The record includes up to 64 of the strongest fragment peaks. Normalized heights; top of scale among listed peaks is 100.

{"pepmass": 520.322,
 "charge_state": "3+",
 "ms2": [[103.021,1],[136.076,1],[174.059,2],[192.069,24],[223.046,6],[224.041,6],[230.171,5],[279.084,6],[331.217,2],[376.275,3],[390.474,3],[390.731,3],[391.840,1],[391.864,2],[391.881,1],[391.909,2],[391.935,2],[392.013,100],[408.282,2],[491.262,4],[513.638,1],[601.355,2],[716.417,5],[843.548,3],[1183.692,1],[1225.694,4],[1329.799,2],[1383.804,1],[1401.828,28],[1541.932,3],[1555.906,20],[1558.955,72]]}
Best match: (+229.16)-QK(+229.16)QPQDK(+229.16)
Confidence: favoured
Fragment matches: parent 1558.96; y4 716.42; cleaved tag 230.17; b3 843.55; y1 376.28; y3-H2O 601.36; b6 1183.69

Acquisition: Sample species: Mus musculus. Sample conditions: material: brain myelin; mixed conditions: wild type and FA2H knockout at 6, 13 and 17 months. The proteins had been digested by trypsin. Recorded on LTQ Orbitrap Velos. Fragments with a clear isotope pattern were recalculated as singly charged ions.